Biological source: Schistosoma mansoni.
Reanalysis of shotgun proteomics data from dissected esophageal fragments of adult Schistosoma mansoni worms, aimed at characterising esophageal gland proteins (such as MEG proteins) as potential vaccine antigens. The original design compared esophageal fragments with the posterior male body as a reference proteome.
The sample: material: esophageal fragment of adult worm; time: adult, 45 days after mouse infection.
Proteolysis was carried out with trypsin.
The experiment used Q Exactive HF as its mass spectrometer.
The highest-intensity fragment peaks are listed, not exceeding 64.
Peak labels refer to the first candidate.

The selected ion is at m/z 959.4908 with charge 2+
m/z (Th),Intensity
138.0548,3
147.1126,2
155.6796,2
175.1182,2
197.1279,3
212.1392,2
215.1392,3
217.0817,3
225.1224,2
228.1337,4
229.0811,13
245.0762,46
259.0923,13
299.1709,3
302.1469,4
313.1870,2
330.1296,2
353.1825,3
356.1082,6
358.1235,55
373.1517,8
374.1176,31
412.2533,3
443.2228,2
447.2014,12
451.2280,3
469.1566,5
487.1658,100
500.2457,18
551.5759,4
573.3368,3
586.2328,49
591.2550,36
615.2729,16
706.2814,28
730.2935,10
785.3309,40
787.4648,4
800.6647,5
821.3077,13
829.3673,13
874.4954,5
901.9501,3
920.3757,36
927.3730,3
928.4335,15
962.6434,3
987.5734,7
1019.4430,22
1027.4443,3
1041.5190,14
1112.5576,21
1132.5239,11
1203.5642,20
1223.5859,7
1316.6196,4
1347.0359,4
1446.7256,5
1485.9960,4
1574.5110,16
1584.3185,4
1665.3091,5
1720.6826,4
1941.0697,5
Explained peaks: {"147.1126": "y1", "573.3368": "y5", "787.4648": "y7", "874.4954": "y8", "987.5734": "y9", "1446.7256": "y13", "225.1224": "b2-H2O", "353.1825": "b3-H2O", "1027.4443": "b9-NH3", "215.1392": "a2"}
Leading candidate: ELQTTENDLSTLNQIAK
Conf.: 90%
Also possible: n/a
Formula: C80H136N22O32
Precursor mass error: -1.1 ppm
Matched intensity: 5%
Bond coverage: 6 of 16
Source protein: Laminin subunit alpha-1 (A0A5K4FDV5)
Neutral mass: 1916.967 Da
Residues the ladder does not order: E1-T4, T5-D8, T11-L12, N13-A16